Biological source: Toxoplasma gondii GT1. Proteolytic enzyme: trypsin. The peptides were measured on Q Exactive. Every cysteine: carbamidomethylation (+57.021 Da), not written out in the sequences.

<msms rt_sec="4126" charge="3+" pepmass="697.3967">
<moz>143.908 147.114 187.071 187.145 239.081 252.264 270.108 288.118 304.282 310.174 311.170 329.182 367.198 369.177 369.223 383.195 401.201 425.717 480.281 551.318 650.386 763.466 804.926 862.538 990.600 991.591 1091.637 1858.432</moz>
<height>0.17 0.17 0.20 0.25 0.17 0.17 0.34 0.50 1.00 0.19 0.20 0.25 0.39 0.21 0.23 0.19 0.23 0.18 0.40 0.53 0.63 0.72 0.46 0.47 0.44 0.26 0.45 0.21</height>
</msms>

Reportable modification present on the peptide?
No, there is none to report.

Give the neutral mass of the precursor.
2089.168 Da, from (m/z − 1.00728) × 3.

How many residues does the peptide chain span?
Its length is 21 residues.

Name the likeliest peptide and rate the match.
ADTIVDVATLTGAVIVALGYK (99%)

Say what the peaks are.
147.114 is y1 +K, 310.174 is y2 +Y, 367.198 is y3 +G, 480.281 is y4 +L, 551.318 is y5 +A, 650.386 is y6 +V, 763.466 is y7 +I, 862.538 is y8 +V, 990.600 is y10 +GA, 1091.637 is y11 +T, 187.071 is b2 +AD, 288.118 is b3 +T, 401.201 is b4 +I, 270.108 is b3-H2O, 383.195 is b4-H2O, 329.182 is int TGAV

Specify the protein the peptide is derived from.
Leucyl aminopeptidase LAP (TGGT1_290670, S7UP88), residues 649 to 669.